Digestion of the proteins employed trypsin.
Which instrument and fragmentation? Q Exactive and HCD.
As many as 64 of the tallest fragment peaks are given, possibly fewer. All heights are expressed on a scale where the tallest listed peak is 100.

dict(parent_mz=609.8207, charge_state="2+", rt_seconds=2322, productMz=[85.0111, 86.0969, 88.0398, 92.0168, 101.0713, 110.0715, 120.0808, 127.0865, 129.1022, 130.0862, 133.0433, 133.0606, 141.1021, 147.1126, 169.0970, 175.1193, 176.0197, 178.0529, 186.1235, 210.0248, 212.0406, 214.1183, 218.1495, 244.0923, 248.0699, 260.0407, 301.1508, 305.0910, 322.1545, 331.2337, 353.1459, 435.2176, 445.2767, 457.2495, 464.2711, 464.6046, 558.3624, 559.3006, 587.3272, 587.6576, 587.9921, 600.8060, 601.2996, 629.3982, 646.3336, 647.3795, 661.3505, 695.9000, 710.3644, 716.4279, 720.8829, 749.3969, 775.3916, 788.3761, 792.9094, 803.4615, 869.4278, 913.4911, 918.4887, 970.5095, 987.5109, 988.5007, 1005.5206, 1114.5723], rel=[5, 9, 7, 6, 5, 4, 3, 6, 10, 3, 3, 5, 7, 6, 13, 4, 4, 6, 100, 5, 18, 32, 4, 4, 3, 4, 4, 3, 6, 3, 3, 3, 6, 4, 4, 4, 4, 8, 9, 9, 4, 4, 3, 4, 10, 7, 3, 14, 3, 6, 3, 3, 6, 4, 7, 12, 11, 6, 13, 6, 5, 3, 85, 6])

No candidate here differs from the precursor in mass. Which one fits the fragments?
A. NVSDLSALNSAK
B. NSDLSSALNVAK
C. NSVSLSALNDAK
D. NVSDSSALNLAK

D, that is, NVSDSSALNLAK. The b and y ions that match come to 7 for A, 3 for B, 4 for C and 12 for D.

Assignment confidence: almost certain
Identified fragments: 86.0969: Imm-L/I, 88.0398: Imm-D, 129.1022: y1-H2O, 130.0862: y1-NH3, 147.1126: y1, 186.1235: a2, 214.1183: b2, 218.1495: y2, 301.1508: b3, 331.2337: y3, 445.2767: y4, 558.3624: y5, 629.3982: y6, 716.4279: y7, 803.4615: y8, 918.4887: y9, 987.5109: y10-H2O, 988.5007: y10-NH3, 1005.5206: y10